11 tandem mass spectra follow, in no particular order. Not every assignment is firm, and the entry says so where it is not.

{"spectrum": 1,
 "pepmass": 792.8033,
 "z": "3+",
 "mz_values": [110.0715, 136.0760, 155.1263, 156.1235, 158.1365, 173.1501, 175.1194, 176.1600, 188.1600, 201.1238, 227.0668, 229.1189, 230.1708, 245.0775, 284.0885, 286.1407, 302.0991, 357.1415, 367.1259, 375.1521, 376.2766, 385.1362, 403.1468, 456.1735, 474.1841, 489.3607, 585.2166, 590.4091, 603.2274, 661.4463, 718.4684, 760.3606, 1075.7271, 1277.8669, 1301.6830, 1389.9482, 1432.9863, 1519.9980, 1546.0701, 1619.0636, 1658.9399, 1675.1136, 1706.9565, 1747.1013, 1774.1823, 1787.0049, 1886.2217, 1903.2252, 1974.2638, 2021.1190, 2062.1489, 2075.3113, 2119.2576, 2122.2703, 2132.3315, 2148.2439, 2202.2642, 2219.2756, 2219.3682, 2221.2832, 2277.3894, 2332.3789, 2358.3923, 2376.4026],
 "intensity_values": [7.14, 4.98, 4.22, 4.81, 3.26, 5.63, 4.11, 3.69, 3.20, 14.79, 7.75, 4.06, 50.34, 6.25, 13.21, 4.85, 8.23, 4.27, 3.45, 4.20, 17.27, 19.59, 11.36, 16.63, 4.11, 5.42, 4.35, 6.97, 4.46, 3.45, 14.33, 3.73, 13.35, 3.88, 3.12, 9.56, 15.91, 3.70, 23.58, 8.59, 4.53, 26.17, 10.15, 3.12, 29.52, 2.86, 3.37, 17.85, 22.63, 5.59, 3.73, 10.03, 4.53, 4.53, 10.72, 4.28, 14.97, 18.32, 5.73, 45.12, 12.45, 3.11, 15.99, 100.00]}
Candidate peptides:
1. [+229.1629]-GSGTAEVELK[+100.0160]K[+229.1629]GATLK[+229.1629], 0.25
2. another sequence or form, 0.75
Precursor neutral mass: 2375.388 Da
Assigned peaks: p (2376.4026) | intact tag (230.1708) | y1 (376.2766) | y5 (718.4684) | y6 (1075.7271) | y3 (590.4091) | y2 (489.3607) | b11 (1658.9399) | y4 (661.4463) | b10 (1301.6830) | b13 (1787.0049)

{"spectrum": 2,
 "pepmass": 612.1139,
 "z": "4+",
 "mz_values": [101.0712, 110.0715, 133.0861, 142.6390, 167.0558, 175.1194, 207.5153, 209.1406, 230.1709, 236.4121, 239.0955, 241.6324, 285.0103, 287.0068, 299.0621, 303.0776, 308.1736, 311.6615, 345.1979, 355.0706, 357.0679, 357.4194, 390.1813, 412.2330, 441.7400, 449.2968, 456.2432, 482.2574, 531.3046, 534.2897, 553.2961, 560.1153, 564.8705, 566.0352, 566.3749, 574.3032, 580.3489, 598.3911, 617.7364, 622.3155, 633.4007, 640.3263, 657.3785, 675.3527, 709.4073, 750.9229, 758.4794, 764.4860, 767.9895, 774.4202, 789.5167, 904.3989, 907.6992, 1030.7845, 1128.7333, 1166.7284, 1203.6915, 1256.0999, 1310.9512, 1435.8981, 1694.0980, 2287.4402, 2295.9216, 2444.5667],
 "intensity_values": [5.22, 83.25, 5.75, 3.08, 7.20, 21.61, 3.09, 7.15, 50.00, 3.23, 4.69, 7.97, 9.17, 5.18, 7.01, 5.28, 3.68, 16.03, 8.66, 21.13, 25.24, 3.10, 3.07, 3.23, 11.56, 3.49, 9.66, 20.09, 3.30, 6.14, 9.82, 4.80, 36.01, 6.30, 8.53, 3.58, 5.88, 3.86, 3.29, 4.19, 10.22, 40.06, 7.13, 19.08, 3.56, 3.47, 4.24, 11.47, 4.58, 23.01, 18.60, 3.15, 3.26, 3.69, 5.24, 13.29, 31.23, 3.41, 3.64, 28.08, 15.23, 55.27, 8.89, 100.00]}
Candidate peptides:
1. [+229.1629]-AN[+0.9840]GTTVHVGIHPSK[+229.1629]VVITR, 0.95
Modifications: a TMT 6/10/11-plex tag on the N-terminus, deamidation on N2 and a TMT 6/10/11-plex tag on K14
Theoretical neutral mass: 2444.4269 Da
Precursor neutral mass: 2444.426 Da
Order taken from the database: A1-T4, P12-T18
Assigned peaks: imm. H (110.0715) | intact tag (230.1709) | y8++ (564.8705) | y11 (1435.8981) | b6 (774.4202) | y1 (175.1194) | b5 (675.3527) | y9++ (633.4007) | b7++ (456.2432) | b9++ (534.2897) | y8 (1128.7333) | y12++ (767.9895) | int GIH (308.1736) | b4 (574.3032)

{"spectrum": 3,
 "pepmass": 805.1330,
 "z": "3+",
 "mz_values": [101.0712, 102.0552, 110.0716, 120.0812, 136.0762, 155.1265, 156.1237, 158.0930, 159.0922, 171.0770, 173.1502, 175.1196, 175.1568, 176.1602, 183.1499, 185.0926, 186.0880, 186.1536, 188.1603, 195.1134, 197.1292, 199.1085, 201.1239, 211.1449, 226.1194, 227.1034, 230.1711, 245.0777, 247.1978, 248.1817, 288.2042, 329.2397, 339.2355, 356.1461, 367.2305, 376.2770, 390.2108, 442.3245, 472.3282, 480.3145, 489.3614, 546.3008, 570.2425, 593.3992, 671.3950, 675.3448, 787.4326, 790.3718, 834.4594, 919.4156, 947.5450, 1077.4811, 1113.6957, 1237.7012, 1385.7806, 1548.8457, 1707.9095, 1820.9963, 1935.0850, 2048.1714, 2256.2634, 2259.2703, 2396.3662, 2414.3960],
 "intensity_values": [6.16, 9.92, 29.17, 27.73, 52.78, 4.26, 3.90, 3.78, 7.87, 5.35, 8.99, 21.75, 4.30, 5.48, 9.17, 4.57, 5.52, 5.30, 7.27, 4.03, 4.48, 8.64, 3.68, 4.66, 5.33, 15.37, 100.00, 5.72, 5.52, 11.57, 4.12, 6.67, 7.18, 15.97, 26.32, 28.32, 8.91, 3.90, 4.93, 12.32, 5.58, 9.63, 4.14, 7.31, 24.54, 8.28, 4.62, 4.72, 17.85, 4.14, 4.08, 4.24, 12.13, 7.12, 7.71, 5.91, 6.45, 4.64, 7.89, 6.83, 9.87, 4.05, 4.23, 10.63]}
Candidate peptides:
1. [+229.1629]-HILLAVANDEELNQLLK[+229.1629], carrying a sodium ion in place of a proton (+21.982 Da) at an undetermined site, 0.40
2. another sequence or form, 0.60
Precursor neutral mass: 2412.377 Da
Assigned peaks: intact tag (230.1711) | imm. H (110.0716) | y1 (376.2770) | b1 (367.2305) | b2 (480.3145) | imm. E (102.0552) | b3 (593.3992) | a1 (339.2355) | y8 (1237.7012) | y13 (1707.9095) | imm. Q (101.0712) | y2 (489.3614) | y14 (1820.9963)

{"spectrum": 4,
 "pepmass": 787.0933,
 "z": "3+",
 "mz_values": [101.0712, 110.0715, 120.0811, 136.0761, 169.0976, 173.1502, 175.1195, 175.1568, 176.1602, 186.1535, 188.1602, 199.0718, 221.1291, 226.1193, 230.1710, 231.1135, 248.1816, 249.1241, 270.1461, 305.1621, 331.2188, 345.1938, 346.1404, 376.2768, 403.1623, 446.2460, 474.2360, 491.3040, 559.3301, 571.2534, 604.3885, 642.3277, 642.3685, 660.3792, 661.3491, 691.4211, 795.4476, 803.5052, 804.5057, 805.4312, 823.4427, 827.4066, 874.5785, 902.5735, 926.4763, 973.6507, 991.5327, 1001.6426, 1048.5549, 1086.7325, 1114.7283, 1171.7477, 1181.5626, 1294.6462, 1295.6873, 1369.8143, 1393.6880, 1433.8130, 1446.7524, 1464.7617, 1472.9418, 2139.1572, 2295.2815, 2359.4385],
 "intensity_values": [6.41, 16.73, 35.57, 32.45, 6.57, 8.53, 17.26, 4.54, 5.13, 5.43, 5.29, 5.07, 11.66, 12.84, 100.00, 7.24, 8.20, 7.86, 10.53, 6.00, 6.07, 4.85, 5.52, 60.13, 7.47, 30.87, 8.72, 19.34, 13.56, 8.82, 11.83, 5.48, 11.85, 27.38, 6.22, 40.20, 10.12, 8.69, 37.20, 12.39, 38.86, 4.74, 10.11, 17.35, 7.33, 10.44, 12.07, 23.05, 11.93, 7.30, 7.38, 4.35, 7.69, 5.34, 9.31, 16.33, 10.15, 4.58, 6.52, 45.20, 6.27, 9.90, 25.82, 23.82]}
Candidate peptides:
1. [+229.1629]-TDK[+229.1629]VVIGM[+15.9949]DVAASEFFR, 0.99
Modifications: a TMT 6/10/11-plex tag on the N-terminus, a TMT 6/10/11-plex tag on K3 and oxidation on M8
Theoretical neutral mass: 2358.2659 Da
Precursor neutral mass: 2358.258 Da
Peptide ends: one end was not made by the enzyme
Order taken from the database: M8-D9, A11-F16
Assigned peaks: intact tag (230.1710) | imm. F (120.0811) | b2 (446.2460) | b5 (1001.6426) | b4 (902.5735) | y1 (175.1195) | b9-CH4SO (1369.8143) | a5 (973.6507) | a4 (874.5785) | b3 (803.5052) | y11-CH4SO (1181.5626) | b6 (1114.7283) | y8 (926.4763) | a6 (1086.7325) | b1 (331.2188) | y2-NH3 (305.1621) | y12-CH4SO (1294.6462) | y7 (827.4066) | b9 (1433.8130) | b7 (1171.7477)

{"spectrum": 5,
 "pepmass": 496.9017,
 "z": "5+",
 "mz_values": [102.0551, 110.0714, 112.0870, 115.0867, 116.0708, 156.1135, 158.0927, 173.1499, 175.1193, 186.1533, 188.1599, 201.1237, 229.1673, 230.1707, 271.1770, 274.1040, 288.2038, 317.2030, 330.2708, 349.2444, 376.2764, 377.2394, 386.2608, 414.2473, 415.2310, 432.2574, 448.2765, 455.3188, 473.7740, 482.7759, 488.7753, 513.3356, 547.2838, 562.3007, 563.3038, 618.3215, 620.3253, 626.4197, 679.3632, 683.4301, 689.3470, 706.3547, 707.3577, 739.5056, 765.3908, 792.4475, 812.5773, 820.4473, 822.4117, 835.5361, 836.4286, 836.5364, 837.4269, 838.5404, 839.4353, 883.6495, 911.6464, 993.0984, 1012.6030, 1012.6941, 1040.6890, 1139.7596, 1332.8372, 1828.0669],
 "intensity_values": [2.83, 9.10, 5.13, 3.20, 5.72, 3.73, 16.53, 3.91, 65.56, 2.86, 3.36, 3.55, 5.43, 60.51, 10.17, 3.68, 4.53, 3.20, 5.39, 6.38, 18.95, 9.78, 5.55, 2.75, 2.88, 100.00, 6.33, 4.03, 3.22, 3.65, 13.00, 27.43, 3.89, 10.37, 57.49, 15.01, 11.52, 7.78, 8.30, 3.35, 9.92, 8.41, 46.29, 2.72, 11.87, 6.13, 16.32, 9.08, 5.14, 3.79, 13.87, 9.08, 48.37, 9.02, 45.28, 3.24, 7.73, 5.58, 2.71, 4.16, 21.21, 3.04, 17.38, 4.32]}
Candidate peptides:
1. K[+229.1629]PK[+229.1629]VEVNTNSGEIIHK[+229.1629], 0.85
2. another sequence or form, 0.15
Modifications: a TMT 6/10/11-plex tag on K1, a TMT 6/10/11-plex tag on K3 and a TMT 6/10/11-plex tag on K16
Theoretical neutral mass: 2479.4731 Da
Precursor neutral mass: 2479.472 Da
Order taken from the database: K1-P2, N7-N9, S10-E12
Assigned peaks: intact tag (230.1707) | y2 (513.3356) | b5 (1040.6890) | y1 (376.2764) | b3 (812.5773) | imm. H (110.0714) | y3 (626.4197) | b4 (911.6464) | a1 (330.2708) | a5 (1012.6941) | b2 (455.3188) | a4 (883.6495) | b6 (1139.7596) | imm. E (102.0551) | y4 (739.5056) | y7 (1012.6030)

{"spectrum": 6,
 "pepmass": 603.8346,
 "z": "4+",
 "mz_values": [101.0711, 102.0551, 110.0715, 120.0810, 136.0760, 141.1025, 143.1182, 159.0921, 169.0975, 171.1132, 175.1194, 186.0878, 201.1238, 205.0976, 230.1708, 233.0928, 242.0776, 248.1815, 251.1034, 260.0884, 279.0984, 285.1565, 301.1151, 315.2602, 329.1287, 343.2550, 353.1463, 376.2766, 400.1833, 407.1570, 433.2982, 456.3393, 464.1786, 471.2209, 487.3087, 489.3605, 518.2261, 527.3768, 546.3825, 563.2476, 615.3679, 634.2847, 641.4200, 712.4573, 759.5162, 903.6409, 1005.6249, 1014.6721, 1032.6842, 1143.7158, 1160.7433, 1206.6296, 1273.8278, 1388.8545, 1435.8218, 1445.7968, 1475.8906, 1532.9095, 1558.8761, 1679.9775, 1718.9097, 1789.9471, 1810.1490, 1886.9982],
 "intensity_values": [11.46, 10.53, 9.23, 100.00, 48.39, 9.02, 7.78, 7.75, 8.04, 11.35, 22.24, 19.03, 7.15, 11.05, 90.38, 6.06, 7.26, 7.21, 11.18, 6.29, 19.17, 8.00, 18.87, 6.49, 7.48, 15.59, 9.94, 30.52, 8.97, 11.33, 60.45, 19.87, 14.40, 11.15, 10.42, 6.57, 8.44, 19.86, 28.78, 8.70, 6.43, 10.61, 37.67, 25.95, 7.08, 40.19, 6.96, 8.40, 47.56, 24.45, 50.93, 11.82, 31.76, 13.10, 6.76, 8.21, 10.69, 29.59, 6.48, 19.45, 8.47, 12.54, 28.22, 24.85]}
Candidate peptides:
1. YDGQVAVFGSDLQEK[+229.1629]LGK[+229.1629], 0.99
Modifications: a TMT 6/10/11-plex tag on K15 and a TMT 6/10/11-plex tag on K18
Theoretical neutral mass: 2411.3102 Da
Precursor neutral mass: 2411.309 Da
Order taken from the database: Y1-D2, G3-Q4
Assigned peaks: imm. F (120.0810) | intact tag (230.1708) | y2 (433.2982) | y6 (1160.7433) | imm. Y (136.0760) | y5 (1032.6842) | y4 (903.6409) | y7 (1273.8278) | y1 (376.2766) | y10 (1532.9095) | y3 (546.3825) | y6-NH3 (1143.7158) | y11 (1679.9775) | b2 (279.0984) | int GQ (186.0878) | int DGQ (301.1151) | b4 (464.1786) | y8 (1388.8545) | imm. Q (101.0711) | int VA (171.1132) | int FGSD (407.1570) | a2 (251.1034) | int FG (205.0976) | y9 (1475.8906) | b6 (634.2847) | imm. E (102.0551) | int EK[+229.1629] (487.3087) | int DGQV (400.1833) | b5 (563.2476) | y5-H2O (1014.6721) | int GQV (285.1565) | int VA-CO (143.1182) | int GSD-H2O (242.0776) | int QEK[+229.1629] (615.3679) | int GSD (260.0884)

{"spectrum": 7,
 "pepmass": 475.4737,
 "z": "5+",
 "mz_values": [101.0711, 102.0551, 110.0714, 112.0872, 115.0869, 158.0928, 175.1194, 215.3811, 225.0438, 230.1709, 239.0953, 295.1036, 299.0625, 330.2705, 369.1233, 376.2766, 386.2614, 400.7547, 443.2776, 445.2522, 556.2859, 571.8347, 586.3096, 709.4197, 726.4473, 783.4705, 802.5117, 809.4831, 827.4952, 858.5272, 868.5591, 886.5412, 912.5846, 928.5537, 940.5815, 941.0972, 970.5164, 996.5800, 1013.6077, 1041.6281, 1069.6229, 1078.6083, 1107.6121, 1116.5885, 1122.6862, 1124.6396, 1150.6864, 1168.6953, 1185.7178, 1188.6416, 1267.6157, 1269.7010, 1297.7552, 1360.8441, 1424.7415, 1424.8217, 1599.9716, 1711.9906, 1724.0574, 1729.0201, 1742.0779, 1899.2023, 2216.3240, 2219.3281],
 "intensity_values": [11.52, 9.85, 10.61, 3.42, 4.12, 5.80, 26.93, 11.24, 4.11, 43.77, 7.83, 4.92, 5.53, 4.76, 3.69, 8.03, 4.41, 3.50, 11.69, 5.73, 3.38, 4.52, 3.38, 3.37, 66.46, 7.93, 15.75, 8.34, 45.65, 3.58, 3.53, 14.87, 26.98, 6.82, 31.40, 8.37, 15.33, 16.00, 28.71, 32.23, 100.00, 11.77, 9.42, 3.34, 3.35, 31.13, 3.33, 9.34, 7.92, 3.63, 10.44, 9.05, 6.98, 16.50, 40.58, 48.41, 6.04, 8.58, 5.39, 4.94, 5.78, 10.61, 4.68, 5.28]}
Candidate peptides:
1. RK[+229.1629]PDTIEVQQM[+15.9949]K[+229.1629]AQAR, 0.99
Modifications: a TMT 6/10/11-plex tag on K2, oxidation on M11 and a TMT 6/10/11-plex tag on K12
Theoretical neutral mass: 2372.3364 Da
Precursor neutral mass: 2372.332 Da
Order taken from the database: R1-D4, A13-A15
Assigned peaks: b7 (1069.6229) | b4 (726.4473) | b10 (1424.8217) | b5 (827.4952) | intact tag (230.1709) | a7 (1041.6281) | b6 (940.5815) | y7-CH4SO (1013.6077) | a6 (912.5846) | y1 (175.1194) | y5 (802.5117) | imm. Q (101.0711) | imm. E (102.0551) | b8 (1168.6953) | b5-H2O (809.4831) | y1-NH3 (158.0928) | y4 (445.2522) | y8-NH3 (1188.6416) | imm. R-NH3 (112.0872) | b4-NH3 (709.4197) | b8-H2O (1150.6864)

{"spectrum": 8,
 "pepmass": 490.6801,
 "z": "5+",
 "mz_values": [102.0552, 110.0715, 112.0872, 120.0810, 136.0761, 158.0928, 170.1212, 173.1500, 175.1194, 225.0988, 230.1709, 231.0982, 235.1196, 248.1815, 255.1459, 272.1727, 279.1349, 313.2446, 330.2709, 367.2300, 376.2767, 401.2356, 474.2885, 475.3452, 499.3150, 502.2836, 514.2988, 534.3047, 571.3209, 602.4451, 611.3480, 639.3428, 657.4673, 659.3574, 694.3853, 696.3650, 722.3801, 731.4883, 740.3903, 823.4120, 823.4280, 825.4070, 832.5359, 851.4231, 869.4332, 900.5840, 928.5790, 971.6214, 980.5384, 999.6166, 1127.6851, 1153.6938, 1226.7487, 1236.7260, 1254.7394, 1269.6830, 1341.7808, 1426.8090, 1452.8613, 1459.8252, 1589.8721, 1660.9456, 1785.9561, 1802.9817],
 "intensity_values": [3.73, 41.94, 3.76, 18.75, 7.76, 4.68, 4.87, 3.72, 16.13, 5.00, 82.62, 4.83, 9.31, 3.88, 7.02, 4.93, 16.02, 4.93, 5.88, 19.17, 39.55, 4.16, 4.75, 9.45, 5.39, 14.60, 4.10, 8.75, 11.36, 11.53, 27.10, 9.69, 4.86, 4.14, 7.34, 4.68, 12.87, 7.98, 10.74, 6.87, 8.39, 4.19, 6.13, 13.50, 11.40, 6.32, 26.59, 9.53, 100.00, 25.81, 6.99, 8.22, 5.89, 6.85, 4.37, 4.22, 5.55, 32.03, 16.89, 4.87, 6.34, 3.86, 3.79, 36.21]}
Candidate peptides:
1. [+229.1629]-HFGK[+229.1629]APGTPHSHTK[+229.1629]PY, 0.99
Modifications: a TMT 6/10/11-plex tag on the N-terminus, a TMT 6/10/11-plex tag on K4 and a TMT 6/10/11-plex tag on K14
Theoretical neutral mass: 2448.3635 Da
Precursor neutral mass: 2448.364 Da
Peptide ends: one end was not made by the enzyme
Order taken from the database: P6-G7, P9-K14, P15-Y16
Assigned peaks: intact tag (230.1709) | imm. H (110.0715) | b4 (928.5790) | b5 (999.6166) | b1 (367.2300) | imm. F (120.0810) | y2 (279.1349) | b3 (571.3209) | a5 (971.6214) | b7 (1153.6938) | imm. Y (136.0761) | b8-H2O (1236.7260) | a4 (900.5840) | a8 (1226.7487) | b8 (1254.7394) | b2 (514.2988)

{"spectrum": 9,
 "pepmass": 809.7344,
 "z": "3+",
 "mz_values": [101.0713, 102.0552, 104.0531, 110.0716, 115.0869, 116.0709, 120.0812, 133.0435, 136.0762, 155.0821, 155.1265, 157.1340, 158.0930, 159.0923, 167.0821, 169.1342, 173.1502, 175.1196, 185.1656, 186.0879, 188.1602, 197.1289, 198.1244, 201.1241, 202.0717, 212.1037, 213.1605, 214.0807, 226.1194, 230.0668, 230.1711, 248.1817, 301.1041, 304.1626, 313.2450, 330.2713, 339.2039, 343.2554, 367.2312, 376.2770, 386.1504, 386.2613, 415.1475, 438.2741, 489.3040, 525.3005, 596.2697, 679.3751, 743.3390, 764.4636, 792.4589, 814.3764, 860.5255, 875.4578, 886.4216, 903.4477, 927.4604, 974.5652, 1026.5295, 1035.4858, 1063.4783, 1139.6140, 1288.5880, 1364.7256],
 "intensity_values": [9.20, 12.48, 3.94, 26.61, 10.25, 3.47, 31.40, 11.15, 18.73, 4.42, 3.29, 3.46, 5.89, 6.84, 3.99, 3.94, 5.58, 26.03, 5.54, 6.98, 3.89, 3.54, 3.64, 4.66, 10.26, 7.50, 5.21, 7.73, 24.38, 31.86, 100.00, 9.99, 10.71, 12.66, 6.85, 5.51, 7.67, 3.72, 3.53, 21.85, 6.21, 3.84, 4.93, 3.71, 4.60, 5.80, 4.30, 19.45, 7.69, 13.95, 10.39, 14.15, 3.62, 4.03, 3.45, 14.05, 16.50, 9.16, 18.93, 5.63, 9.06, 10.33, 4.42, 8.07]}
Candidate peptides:
1. [+229.1629]-EANMK[+100.0160]C[+57.0215]PQIVIAFYEER, 0.90
Modifications: a TMT 6/10/11-plex tag on the N-terminus, succinylation on K5 and carbamidomethylation on C6
Theoretical neutral mass: 2426.1813 Da
Precursor neutral mass: 2426.181 Da
Order taken from the database: E1-K5, P7-Q8, Y14-E15
Assigned peaks: intact tag (230.1711) | imm. F (120.0812) | y1 (175.1196) | y8 (1026.5295) | imm. Y (136.0762) | y7 (927.4604) | y6 (814.3764) | b5 (903.4477) | y2 (304.1626) | imm. E (102.0552) | imm. C(cam) (133.0435) | y9 (1139.6140) | imm. Q (101.0713) | b6 (1063.4783) | y11 (1364.7256) | y5 (743.3390) | int PQI (339.2039) | int C[+57.0215]PQ (386.1504) | y1-NH3 (158.0930) | a6 (1035.4858) | b8 (1288.5880) | y4 (596.2697) | a5 (875.4578) | imm. M (104.0531) | int PQIV (438.2741) | b5-NH3 (886.4216)

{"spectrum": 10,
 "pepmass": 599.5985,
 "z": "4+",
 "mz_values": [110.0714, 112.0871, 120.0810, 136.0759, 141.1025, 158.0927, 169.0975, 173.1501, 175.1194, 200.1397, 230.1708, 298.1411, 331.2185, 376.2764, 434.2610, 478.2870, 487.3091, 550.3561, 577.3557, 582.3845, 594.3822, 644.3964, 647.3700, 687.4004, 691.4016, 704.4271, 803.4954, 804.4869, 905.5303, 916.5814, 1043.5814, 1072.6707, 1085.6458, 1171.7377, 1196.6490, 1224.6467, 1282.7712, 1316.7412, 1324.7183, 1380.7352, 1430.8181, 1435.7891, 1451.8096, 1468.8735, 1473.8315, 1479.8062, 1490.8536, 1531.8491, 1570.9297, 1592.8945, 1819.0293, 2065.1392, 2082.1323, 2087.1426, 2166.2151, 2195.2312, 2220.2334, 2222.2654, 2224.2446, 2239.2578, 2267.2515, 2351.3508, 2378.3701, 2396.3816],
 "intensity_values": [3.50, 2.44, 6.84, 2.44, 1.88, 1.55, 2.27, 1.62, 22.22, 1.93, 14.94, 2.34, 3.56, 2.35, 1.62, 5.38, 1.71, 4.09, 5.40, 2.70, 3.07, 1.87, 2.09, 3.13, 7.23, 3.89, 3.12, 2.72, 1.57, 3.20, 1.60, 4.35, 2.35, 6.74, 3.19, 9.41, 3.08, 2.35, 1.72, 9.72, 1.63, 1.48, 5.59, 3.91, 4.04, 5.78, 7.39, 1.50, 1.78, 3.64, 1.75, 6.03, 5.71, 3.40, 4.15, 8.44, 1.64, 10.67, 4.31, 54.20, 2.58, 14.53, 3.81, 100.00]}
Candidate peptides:
1. [+229.1629]-TFVNITPAEVGVLVGK[+229.1629]DR, carrying a sodium ion in place of a proton (+21.982 Da) at an undetermined site, 0.90
Precursor neutral mass: 2394.365 Da
Assigned peaks: y1 (175.1194) | intact tag (230.1708) | b11 (1380.7352) | b9 (1224.6467) | y12 (1490.8536) | b4 (691.4016) | imm. F (120.0810) | y9 (1171.7377) | b12 (1479.8062) | a12 (1451.8096) | b3 (577.3557) | b2 (478.2870) | y8 (1072.6707) | y12-NH3 (1473.8315) | y4 (704.4271) | b13 (1592.8945) | b1 (331.2185) | y6 (916.5814) | a9 (1196.6490) | y4-NH3 (687.4004) | y5 (803.4954) | b5 (804.4869) | imm. R-NH3 (112.0871) | y15 (1819.0293) | b6 (905.5303) | y1-NH3 (158.0927)

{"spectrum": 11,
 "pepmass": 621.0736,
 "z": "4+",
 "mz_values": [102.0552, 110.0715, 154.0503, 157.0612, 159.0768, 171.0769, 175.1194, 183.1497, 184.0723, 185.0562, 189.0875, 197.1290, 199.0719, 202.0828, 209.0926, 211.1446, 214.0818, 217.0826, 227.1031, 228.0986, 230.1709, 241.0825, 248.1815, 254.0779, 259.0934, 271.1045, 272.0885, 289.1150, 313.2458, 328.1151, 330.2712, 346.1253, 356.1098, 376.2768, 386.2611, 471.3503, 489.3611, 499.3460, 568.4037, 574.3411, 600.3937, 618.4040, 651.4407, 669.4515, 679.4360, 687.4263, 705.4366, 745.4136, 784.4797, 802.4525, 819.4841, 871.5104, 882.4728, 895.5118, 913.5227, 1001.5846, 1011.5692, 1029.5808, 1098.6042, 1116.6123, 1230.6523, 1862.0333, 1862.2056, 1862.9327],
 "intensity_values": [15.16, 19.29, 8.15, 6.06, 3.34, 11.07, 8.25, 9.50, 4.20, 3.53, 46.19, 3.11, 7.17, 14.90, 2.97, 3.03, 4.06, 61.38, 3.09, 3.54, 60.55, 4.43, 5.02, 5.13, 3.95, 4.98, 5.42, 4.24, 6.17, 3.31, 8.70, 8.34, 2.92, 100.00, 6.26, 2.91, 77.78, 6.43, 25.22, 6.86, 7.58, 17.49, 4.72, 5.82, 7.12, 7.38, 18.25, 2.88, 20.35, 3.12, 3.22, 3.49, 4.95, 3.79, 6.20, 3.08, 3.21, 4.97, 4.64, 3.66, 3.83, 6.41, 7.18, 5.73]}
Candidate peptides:
1. SEEPLK[+229.1629]TDSSASNSNSELK[+229.1629], 0.90
Modifications: a TMT 6/10/11-plex tag on K6 and a TMT 6/10/11-plex tag on K19
Theoretical neutral mass: 2480.2648 Da
Precursor neutral mass: 2480.265 Da
Order taken from the database: S1-E2, P4-K6, T7-S14
Assigned peaks: y1 (376.2768) | y2 (489.3611) | b2 (217.0826) | intact tag (230.1709) | a2 (189.0875) | int PLK[+229.1629] (568.4037) | int PLK[+229.1629]TD (784.4797) | y4 (705.4366) | y3 (618.4040) | imm. E (102.0552) | int SN (202.0828) | int PL-CO (183.1497) | b3 (346.1253) | y3-H2O (600.3937) | y4-H2O (687.4263) | b2-H2O (199.0719) | int K[+229.1629]TD (574.3411) | b6 (913.5227) | int PLK[+229.1629]T (669.4515) | int SNS-H2O (271.1045) | int EE-H2O (241.0825) | int SNS (289.1150) | int SN-H2O (184.0723) | int EE (259.0934) | b6-H2O (895.5118) | int PLK[+229.1629]TDS (871.5104) | int SA (159.0768) | b3-H2O (328.1151) | y5 (819.4841) | y5-NH3 (802.4525) | int EP (227.1031) | int PL (211.1446) | int EP-H2O (209.0926) | y2-H2O (471.3503)

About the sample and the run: This one is from Homo sapiens. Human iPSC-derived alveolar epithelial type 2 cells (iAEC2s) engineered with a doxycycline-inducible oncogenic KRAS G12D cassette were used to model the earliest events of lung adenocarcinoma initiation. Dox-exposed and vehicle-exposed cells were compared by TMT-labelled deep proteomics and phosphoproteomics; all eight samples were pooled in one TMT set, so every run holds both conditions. The protein sample was treated with trypsin for digestion. What were the spectra measured on? Q Exactive HF-X. The peak lists were processed by MaxQuant, which moves fragments of known charge to their 1+ m/z.